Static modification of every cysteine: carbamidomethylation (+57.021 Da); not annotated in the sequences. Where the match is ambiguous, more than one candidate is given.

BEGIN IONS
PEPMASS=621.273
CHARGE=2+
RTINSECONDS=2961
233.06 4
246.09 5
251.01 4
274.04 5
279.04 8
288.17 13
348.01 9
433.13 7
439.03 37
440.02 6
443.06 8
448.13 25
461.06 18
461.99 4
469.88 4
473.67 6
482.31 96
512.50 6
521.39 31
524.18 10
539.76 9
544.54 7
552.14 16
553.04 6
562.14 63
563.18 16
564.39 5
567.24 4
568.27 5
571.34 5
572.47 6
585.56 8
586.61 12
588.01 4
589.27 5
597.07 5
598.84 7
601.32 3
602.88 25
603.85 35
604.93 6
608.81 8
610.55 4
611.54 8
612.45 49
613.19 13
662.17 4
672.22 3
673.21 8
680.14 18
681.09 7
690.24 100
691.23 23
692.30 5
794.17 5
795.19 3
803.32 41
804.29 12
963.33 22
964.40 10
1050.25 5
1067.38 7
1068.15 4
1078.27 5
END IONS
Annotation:
- y2 +LR, 288.17
- y3 +C, 448.13
- y4 +N, 562.14
- y5 +Q, 690.24
- y6 +I, 803.32
- y7 +C, 963.33
- y7^2, 482.31
- y8^2 +D, 539.76
- b2 +YD, 279.04
- b3 +C, 439.03
- b4 +I, 552.14
- b5 +Q, 680.14
- b6 +N, 794.17
- b8 +CL, 1067.38
- y5-H2O, 672.22
- y5-NH3, 673.21
- b5-H2O, 662.17
- b8-NH3, 1050.25
- a2, 251.01
- parent-H2O^2, 612.45
- parent-NH3^2, 613.19
- b3+i, 440.02
- b4+i, 553.04
- y4+i, 563.18
- b5+i, 681.09
- y5+i, 691.23
- y6+i, 804.29
- y7+i, 964.40
Candidate sequences:
#1 YDCIQNCLR, 99%
Formula: C50H80N16O17S2
Monoisotopic mass: 1240.5329 Da
Cleavages seen: 8 of 8
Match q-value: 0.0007
Source protein: BPTI/Kunitz inhibitor domain-containing protein (PMACD_LOCUS11812, A0A821VIV9)
Position in protein: 86-94
Neutral mass: 1240.531 Da
Order not fixed by the main ion series: none

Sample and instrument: Organism of origin: Pieris rapae rapae. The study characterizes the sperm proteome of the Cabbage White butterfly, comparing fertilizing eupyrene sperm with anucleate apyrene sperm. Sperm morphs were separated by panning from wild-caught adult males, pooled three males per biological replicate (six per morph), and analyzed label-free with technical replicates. The protein sample was treated with trypsin for digestion. MS2 spectra: CID, acquired on Orbitrap Fusion Lumos. Fragment m/z values are accurate only to about 0.5.